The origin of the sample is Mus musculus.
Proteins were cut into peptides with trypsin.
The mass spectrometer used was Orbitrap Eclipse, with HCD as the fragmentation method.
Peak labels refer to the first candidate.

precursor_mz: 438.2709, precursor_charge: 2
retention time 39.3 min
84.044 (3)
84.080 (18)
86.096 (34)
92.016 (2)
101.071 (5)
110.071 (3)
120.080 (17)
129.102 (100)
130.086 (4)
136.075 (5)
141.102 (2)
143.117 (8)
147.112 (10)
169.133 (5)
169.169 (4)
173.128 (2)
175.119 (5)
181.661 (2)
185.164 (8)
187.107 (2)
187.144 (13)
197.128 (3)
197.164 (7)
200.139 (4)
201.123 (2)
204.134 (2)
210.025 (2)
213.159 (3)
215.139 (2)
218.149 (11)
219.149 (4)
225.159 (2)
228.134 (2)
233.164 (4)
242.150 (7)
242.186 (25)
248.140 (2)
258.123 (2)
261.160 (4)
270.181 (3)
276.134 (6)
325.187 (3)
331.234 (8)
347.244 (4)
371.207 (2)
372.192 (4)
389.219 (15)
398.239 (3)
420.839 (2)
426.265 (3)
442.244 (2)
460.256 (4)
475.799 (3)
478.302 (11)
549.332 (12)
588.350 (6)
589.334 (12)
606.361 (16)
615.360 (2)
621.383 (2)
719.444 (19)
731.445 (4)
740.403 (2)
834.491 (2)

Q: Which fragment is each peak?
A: 147.112 -> y1, 218.149 -> y2, 331.234 -> y3, 478.302 -> y4, 606.361 -> y5, 719.444 -> y6, 270.181 -> b2, 398.239 -> b3, 130.086 -> y1-NH3, 200.139 -> y2-H2O, 201.123 -> y2-NH3, 589.334 -> y5-NH3, 129.102 -> a1, 242.186 -> a2, 233.164 -> int. FL-CO, 242.150 -> int. LQ, 248.140 -> int. QF-CO, 261.160 -> int. FL, 276.134 -> int. QF, 389.219 -> int. LQF, 460.256 -> int. QFLA, 84.044 -> immonium Q-NH3, 84.080 -> immonium K-NH3, 86.096 -> immonium L/I, 101.071 -> immonium Q, 120.080 -> immonium F

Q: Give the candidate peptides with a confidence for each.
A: (cam)-VLQFLAK (prob. 85%)

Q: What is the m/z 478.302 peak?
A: Peak m/z 478.302 -> y4: the last 4 residues (FLAK), charge 1+.